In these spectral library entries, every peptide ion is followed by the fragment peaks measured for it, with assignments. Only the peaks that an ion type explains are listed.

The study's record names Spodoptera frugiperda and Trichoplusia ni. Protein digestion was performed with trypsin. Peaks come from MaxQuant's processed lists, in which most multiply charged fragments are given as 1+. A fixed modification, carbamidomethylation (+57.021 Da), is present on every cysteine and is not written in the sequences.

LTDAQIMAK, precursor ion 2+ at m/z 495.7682
129.102 73 y1-18
130.087 37 y1-17
147.113 60 y1
187.144 100 a2
197.129 39 b2-18
200.139 12 y2-18
201.124 8 y2-17
215.139 53 b2
218.150 34 y2
312.155 8 b3-18
313.187 18 internal AQI
315.130 71 internal DAQ
349.190 62 y3
416.178 25 internal TDAQ
428.214 38 internal DAQI
462.275 32 y4
529.263 17 b5
573.310 14 y5-17
590.333 10 y5
661.373 38 y6
776.396 80 y7
877.445 47 y8
Estimated confidence: near certain